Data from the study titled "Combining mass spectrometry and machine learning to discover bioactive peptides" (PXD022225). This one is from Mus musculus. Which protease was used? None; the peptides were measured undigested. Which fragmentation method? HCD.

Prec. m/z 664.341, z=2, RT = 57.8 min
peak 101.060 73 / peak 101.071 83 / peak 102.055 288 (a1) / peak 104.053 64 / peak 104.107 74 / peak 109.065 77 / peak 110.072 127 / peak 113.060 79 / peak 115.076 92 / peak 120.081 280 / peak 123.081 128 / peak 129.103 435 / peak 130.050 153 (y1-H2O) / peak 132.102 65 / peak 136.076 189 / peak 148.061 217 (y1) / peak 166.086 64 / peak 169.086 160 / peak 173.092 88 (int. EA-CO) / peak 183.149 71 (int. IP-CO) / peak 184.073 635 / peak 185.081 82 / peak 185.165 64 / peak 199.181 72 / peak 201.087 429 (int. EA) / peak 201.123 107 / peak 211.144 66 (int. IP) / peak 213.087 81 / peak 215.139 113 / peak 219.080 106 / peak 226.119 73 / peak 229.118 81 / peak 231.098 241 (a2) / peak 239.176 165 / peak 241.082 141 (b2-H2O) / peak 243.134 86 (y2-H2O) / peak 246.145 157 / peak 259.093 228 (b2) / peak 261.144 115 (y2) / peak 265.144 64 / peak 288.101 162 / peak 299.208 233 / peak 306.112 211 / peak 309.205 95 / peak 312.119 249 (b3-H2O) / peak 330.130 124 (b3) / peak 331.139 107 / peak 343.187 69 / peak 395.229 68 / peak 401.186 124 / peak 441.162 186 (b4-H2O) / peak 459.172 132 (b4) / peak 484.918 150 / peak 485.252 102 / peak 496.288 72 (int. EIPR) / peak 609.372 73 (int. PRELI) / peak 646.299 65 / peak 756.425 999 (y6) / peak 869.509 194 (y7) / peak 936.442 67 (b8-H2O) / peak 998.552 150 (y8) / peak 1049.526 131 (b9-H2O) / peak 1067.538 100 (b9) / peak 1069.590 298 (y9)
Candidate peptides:
#1 EEAEIPRELIE	0.99
Mods: none
Molecular formula: C57H94N14O22
Backbone bonds with an ion: 6 of 10
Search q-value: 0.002
Source protein: Platelet-derived growth factor subunit A (Pdgfa, P20033)
Location: 21-31
Taxon: Mus musculus
Order taken from the database: P6-L9